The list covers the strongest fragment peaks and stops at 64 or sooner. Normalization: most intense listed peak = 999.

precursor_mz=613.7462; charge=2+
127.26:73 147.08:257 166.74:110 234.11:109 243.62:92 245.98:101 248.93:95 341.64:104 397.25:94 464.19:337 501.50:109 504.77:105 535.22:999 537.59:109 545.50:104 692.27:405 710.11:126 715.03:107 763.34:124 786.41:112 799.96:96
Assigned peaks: 535.22 [b6] | 692.27 [y7] | 464.19 [b5] | 147.08 [y1] | 234.11 [y2]
Interpretation: (-17.03)-QSHGAAPC(+57.02)SGGSQ (prob. 0.90)
PTMs: cyclisation to pyroglutamate on the N-terminus and carbamidomethylation on C8
Precursor mass error: -0.3 ppm
Intensity explained: 56%
Bonds covered: 4 of 12
Stretches of unproven order: Q1-A5, P7-G11

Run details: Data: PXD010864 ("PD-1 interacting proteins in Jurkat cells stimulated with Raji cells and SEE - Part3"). Derived from Homo sapiens. Recorded for this sample: strain: Jurkat T cells with Raji B cells; material: cell lysate; extract: Strep-Tactin affinity purification of PD-1 complexes. The proteins had been digested by trypsin. Mass spectrometer: Orbitrap Fusion Lumos. Fragment m/z values are singly charged equivalents where a charge could be assigned, and as recorded otherwise.